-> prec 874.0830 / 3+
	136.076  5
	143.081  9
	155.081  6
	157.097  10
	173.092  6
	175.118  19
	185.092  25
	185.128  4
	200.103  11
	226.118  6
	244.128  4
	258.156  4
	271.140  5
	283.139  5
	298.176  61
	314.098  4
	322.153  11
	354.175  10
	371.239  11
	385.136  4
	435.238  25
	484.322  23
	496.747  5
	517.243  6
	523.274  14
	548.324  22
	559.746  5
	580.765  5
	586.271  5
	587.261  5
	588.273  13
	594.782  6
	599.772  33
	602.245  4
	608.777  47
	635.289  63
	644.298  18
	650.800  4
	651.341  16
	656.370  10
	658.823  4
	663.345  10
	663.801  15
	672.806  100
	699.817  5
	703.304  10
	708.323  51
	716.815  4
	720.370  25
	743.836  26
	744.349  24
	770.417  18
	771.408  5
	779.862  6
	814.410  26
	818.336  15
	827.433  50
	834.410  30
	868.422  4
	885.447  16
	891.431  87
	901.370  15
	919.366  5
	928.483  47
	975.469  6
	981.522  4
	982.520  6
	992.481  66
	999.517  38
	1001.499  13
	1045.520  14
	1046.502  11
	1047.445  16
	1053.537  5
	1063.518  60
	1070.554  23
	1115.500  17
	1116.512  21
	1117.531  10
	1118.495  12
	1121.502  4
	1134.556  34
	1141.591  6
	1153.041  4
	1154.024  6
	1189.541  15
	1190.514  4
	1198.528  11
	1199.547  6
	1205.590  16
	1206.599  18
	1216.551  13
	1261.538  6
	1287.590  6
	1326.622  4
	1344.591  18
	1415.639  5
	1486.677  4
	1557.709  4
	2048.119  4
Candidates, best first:
* SPIPGAGAYADDTAGAAAATGNGDILM(ox)R (0.98)
Monoisotopic mass: 2619.2235 Da
Bonds covered: 21 of 27
From protein: N(4)-(beta-N-acetylglucosaminyl)-L-asparaginase (AGA, P20933)
Protein's organism: Homo sapiens
Observed mass: 2619.227 Da
Ion assignments: [(136.08, "immonium Y"), (143.08, "internal AA"), (155.08, "internal PG"), (157.10, "a2"), (173.09, "internal TA"), (175.12, "y1"), (185.09, "b2"), (200.10, "internal AGA"), (226.12, "internal PGA"), (244.13, "internal AAT"), (258.16, "y2-CH4SO"), (271.14, "internal AGAA"), (283.14, "internal PGAG"), (298.18, "b3"), (322.15, "y2"), (354.18, "internal PGAGA"), (371.24, "y3-CH4SO"), (435.24, "y3"), (484.32, "y4-CH4SO"), (496.75, "y9++"), (517.24, "internal PGAGAY"), (548.32, "y4"), (594.78, "y12-NH3++"), (651.34, "b8"), (656.37, "y6-CH4SO"), (658.82, "y14-NH3++"), (663.35, "y5"), (720.37, "y6"), (770.42, "y7-CH4SO"), (814.41, "b9"), (827.43, "y8-CH4SO"), (834.41, "y7"), (885.45, "b10"), (891.43, "y8"), (928.48, "y9-CH4SO"), (992.48, "y9"), (999.52, "y10-CH4SO"), (1045.52, "y10-H2O"), (1046.50, "y10-NH3"), (1063.52, "y10"), (1070.55, "y11-CH4SO"), (1115.50, "b12"), (1116.51, "b12 13C"), (1117.53, "y11-NH3"), (1134.56, "y11"), (1141.59, "y12-CH4SO"), (1153.04, "y25-H2O++"), (1198.53, "b13-H2O"), (1205.59, "y12"), (1206.60, "y12 13C"), (1216.55, "b13"), (1287.59, "b14"), (1344.59, "b15"), (1415.64, "b16"), (1486.68, "b17"), (1557.71, "b18")]

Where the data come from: Sample organism: Homo sapiens. Fragmentation mode: HCD.